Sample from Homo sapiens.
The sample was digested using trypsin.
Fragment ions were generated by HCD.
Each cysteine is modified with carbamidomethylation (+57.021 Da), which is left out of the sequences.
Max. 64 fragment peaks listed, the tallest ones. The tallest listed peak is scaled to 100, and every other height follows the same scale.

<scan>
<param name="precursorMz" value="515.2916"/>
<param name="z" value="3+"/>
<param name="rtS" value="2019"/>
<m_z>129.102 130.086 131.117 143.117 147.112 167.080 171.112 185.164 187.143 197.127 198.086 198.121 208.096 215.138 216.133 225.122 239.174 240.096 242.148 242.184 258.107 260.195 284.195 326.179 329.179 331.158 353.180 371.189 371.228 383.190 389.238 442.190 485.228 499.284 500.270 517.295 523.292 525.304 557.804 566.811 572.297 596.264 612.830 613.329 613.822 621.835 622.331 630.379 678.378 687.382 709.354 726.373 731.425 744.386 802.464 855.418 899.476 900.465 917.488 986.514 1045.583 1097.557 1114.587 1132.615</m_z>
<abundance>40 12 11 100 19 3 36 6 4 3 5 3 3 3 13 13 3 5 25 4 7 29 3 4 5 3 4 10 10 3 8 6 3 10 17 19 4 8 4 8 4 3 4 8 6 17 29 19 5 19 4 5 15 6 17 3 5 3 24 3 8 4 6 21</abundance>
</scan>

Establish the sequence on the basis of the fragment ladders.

Precursor record: m/z 515.2916 | charge 3+ | neutral mass 1542.853 Da.

y ions: C-terminus first, starting mass water plus a proton (19.018):
y1 147.112: +128.094 = K
y2 260.195: +113.083 = L/I
y3 389.238: +129.043 = E
y4 517.295: +128.057 = Q
y5 630.379: +113.084 = L/I
y6 731.425: +101.046 = T
y7 802.464: +71.039 = A
y8 917.488: +115.024 = D
y9 1045.583: +128.095 = K
y10 1132.615: +87.032 = S
MH+ exceeds the last y ion by 411.25, corresponding to residues not identified by this step

Beginning at a proton (1.007), read the b ions from the N-terminus:
b2 171.112: +170.105 = a gap that fits A + V, or G + L/I (order open)
b3 284.195: +113.083 = L/I
b5 499.284: +215.089 = a gap that fits N + T, or Q + S (order open)

Joining the ladders at b 284.195 and y 1132.615: 128.06 = Q

Together the steps give <gap 170.105>LQSKDATLQELK, with each open stretch written as its mass. Leu and Ile weigh the same, so both are written L.

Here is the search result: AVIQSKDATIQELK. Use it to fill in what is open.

Gap 170.105 -> AV (170.106)
Its calculated mass is 1542.862 Da, and the precursor gives 1542.853.

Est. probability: 0.99
Peak annotations: y1 (147.112); y2 (260.195); y3 (389.238); y4 (517.295); y5 (630.379); y6 (731.425); y7 (802.464); y8 (917.488); y9 (1045.583); y9 2+ (523.292); y10 (1132.615); y10 2+ (566.811); y12 2+ (687.382); b2 (171.112); b3 (284.195); b5 (499.284); y1-H2O (129.102); y1-NH3 (130.086); y2-H2O (242.184); y3-H2O (371.228); y4-NH3 (500.270); y8-H2O (899.476); y8-NH3 (900.465); y10-H2O 2+ (557.804); y11-H2O 2+ (621.835); y11-NH3 2+ (622.331); y12-H2O 2+ (678.378); a2 (143.117); int(TI-CO) (187.143); int(TI-H2O) (197.127); int(SK-H2O) (198.121); int(TI) (215.138); int(SK) (216.133); int(QE-H2O) (240.096); int(IQ) (242.148); int(QE) (258.107); int(IQS) (329.179); int(SKD) (331.158); int(IQE-H2O) (353.180); int(IQE) (371.189)